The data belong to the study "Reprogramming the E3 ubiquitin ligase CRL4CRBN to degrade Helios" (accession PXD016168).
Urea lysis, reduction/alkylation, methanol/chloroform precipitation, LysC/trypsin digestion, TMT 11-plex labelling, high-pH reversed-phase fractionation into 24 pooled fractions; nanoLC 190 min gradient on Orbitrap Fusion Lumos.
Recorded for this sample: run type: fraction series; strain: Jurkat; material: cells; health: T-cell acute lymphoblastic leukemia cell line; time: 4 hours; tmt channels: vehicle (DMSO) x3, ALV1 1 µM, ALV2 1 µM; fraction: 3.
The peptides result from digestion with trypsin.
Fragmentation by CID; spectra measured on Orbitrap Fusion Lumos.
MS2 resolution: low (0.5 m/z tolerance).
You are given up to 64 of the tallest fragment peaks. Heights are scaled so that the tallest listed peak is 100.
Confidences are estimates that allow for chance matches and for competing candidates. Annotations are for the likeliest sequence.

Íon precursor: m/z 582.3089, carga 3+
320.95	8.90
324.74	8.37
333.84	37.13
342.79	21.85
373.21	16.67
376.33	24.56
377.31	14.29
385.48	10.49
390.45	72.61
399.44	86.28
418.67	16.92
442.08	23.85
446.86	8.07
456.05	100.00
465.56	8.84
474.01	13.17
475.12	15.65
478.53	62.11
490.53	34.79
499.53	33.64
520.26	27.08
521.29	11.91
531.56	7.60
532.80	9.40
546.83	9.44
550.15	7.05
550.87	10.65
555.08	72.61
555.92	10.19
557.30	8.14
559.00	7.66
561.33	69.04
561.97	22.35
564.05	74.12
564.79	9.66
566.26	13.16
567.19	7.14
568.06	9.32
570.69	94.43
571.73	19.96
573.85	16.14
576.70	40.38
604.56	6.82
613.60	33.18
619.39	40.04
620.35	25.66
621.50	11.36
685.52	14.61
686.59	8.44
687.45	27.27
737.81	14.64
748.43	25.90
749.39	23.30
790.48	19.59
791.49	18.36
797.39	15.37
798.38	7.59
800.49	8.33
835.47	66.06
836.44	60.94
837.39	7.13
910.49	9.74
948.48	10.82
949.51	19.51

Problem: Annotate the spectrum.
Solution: 456.05 -> b6²⁺ | 399.44 -> b5²⁺ | 564.05 -> b8²⁺ | 835.47 -> y7 | 576.70 -> p-H2O³⁺ | 619.39 -> y5 | 490.53 -> b7-H2O²⁺ | 499.53 -> b7²⁺ | 613.60 -> b9²⁺ | 520.26 -> y4 | 748.43 -> y6 | 342.79 -> b4²⁺ | 373.21 -> y3 | 475.12 -> y8²⁺ | 797.39 -> b5 | 737.81 -> b11²⁺ | 521.29 -> y4 M+1 | 948.48 -> y8 | 910.49 -> b6 | 531.56 -> y9²⁺ | 798.38 -> b5 M+1 | 604.56 -> b9-H2O²⁺

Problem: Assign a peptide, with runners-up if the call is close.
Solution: [TMT6plex]-DHTTLLSEVM[Oxidation]TPR
Confidence in the match: confident, 99%

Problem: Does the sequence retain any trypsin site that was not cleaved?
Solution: No.

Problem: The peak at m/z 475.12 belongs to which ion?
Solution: The ion at m/z 475.12 is y8²⁺, corresponding to the last 8 residues (LSEVMTPR), charge 2+.

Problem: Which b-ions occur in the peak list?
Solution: b4, b5, b6, b7, b8, b9 and b11.